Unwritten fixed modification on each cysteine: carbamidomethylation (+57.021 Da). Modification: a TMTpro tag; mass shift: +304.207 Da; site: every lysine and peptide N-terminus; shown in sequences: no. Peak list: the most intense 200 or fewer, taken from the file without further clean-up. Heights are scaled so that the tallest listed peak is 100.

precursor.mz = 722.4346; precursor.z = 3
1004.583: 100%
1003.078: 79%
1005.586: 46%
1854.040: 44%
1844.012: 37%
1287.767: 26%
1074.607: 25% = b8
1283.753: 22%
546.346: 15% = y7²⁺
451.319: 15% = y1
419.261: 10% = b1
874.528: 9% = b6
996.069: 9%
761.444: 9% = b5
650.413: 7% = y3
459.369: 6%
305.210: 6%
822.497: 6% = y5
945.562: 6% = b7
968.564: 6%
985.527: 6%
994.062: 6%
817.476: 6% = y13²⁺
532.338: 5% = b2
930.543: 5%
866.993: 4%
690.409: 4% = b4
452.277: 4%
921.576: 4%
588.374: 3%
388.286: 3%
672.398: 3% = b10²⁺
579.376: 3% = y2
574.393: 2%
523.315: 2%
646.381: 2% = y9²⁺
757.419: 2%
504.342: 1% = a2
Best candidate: NLGTALAELRTAAQK
Probability: 99%
Chemical formula: C82[13C]14H167N23[15N]4O28 | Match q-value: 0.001 | Protein match: Talin-1 (TLN1, Q9Y490) | Position in protein: 1026-1040 | Species: Homo sapiens | Measured neutral mass: 2164.282 Da

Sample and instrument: The biological material was derived from Homo sapiens. Experimental condition: run type: fraction series; extract: whole proteome (no phospho-enrichment); tmt channels: vehicle (DMSO) or ALK inhibitor (AL1), monoculture or coculture with fibroblasts, 4 replicates each; fraction: 01. The protease used was trypsin. Acquisition was done on Q Exactive.